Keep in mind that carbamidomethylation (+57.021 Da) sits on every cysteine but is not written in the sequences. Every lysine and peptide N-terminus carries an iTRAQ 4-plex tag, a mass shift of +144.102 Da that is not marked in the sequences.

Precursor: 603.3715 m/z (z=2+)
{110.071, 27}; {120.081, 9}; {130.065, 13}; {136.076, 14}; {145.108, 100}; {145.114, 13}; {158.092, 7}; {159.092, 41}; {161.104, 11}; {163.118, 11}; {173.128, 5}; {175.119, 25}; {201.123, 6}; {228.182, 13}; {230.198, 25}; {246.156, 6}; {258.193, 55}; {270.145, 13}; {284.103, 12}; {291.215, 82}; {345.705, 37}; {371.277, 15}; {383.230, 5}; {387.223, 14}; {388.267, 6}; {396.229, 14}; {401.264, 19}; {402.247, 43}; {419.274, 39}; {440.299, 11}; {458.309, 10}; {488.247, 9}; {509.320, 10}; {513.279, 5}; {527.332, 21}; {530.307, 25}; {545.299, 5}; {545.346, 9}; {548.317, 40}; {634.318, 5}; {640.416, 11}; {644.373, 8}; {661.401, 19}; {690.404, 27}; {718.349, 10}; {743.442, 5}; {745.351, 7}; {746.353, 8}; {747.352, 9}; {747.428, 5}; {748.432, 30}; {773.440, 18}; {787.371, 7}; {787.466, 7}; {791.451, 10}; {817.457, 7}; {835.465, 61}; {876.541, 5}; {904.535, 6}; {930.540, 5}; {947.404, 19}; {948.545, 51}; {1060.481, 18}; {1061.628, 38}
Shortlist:
  IISSIEQK 0.99
Mods: only the fixed ones; Elemental formula: C48[13C]6H96N12[15N]2O16; Error: +1.1 ppm; Matched intensity: 58%; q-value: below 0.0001; Source protein: 14-3-3 protein epsilon (Ywhae, P62259); Location: 62-69; Taxon: Mus musculus; Measured neutral mass: 1204.728 Da; Order not shown by the fragments: none
Interpreted peaks:
{110.071, 27} = unassigned; {120.081, 9} = unassigned; {130.065, 13} = unassigned; {136.076, 14} = unassigned; {145.108, 100} = intact tag; {145.114, 13} = unassigned; {158.092, 7} = unassigned; {159.092, 41} = unassigned; {161.104, 11} = unassigned; {163.118, 11} = unassigned; {173.128, 5} = int(IS-CO); {175.119, 25} = unassigned; {201.123, 6} = int(IS); {228.182, 13} = unassigned; {230.198, 25} = a1; {246.156, 6} = unassigned; {258.193, 55} = b1; {270.145, 13} = unassigned; {284.103, 12} = unassigned; {291.215, 82} = y1; {345.705, 37} = unassigned; {371.277, 15} = b2; {383.230, 5} = unassigned; {387.223, 14} = unassigned; {388.267, 6} = unassigned; {396.229, 14} = unassigned; {401.264, 19} = y2-H2O; {402.247, 43} = y2-NH3; {419.274, 39} = y2; {440.299, 11} = b3-H2O; {458.309, 10} = b3; {488.247, 9} = unassigned; {509.320, 10} = unassigned; {513.279, 5} = unassigned; {527.332, 21} = b4-H2O; {530.307, 25} = y3-H2O; {545.299, 5} = unassigned; {545.346, 9} = b4; {548.317, 40} = y3; {634.318, 5} = unassigned; {640.416, 11} = b5-H2O; {644.373, 8} = y4-NH3; {661.401, 19} = y4; {690.404, 27} = unassigned; {718.349, 10} = unassigned; {743.442, 5} = unassigned; {745.351, 7} = unassigned; {746.353, 8} = unassigned; {747.352, 9} = unassigned; {747.428, 5} = unassigned; {748.432, 30} = y5; {773.440, 18} = unassigned; {787.371, 7} = unassigned; {787.466, 7} = b6; {791.451, 10} = unassigned; {817.457, 7} = y6-H2O; {835.465, 61} = y6; {876.541, 5} = unassigned; {904.535, 6} = unassigned; {930.540, 5} = y7-H2O; {947.404, 19} = unassigned; {948.545, 51} = y7; {1060.481, 18} = unassigned; {1061.628, 38} = unassigned

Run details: The material is from Mus musculus. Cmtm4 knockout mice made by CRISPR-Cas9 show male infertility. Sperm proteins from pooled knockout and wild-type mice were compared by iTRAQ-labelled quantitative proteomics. Conditions of this sample: material: sperm; itraq mix: Cmtm4 knockout and wild type. The protease used was trypsin. The instrument in this experiment was Q Exactive.